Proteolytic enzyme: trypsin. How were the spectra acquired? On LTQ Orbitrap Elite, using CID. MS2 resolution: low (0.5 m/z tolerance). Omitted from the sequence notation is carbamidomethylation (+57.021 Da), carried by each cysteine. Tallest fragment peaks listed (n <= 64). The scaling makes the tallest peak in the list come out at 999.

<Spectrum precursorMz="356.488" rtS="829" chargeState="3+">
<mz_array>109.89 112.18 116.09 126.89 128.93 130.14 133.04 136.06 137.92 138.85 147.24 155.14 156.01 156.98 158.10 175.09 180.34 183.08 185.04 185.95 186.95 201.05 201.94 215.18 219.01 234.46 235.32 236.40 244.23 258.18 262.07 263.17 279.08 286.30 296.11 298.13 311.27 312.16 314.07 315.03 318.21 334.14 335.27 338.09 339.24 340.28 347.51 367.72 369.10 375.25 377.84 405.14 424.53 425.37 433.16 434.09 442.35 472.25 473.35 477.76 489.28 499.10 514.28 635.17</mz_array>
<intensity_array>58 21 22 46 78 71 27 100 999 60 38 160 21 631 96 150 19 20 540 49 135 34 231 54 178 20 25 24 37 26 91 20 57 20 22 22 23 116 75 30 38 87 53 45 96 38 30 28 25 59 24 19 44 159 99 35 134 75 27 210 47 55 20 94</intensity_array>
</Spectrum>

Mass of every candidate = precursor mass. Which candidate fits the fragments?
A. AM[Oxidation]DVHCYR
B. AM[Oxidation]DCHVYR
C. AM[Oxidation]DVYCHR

C: AM[Oxidation]DVYCHR.

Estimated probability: 0.99
Identified fragments:
- imm(Y), 136.06
- y2^2 or y1-H2O, 156.98
- y1, 175.09
- b2-H2O, 201.05
- b2, 219.01
- y2, 312.16
- y4^2, 318.21
- b3, 334.14
- y5^2, 367.72
- y6^2, 425.37
- b4, 433.16
- b4 iso1, 434.09
- y3, 472.25
- y3 iso1, 473.35
- y4, 635.17